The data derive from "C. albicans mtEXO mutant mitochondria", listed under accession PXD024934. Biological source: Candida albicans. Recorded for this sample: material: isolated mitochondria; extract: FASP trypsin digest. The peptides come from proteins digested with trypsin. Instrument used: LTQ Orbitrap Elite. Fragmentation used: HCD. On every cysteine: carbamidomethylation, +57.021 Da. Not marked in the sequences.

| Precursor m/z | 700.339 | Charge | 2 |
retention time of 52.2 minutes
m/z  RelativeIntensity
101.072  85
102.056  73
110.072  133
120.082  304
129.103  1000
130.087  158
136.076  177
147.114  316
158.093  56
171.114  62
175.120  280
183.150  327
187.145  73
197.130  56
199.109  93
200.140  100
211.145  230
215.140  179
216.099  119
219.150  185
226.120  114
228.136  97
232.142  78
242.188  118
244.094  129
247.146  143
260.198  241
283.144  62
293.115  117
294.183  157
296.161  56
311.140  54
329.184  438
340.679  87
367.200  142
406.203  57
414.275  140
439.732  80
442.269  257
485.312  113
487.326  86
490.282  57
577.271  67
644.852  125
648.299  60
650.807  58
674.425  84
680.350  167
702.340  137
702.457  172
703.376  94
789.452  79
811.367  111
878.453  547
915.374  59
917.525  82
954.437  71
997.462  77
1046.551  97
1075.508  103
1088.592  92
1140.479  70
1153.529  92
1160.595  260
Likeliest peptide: VFAQACSEPQLK, carrying a sodium ion in place of a proton (+21.982 Da) at an undetermined site
Estimated probability: 90%
Competing matches: -
Protein: Uncharacterized protein (CAALFM_C306050CA, A0A1D8PKI6)
Labelled peaks:
immonium Q: 101.072
immonium F: 120.082
y1-H2O: 129.103
y1-NH3: 130.087
y1: 147.114
a2: 219.150
y2-H2O: 242.188
b2: 247.146
y2: 260.198
y4: 485.312
y10(2+): 577.271
y11(2+): 650.807
b8: 915.374
y8: 954.437
b10: 1140.479
y10: 1153.529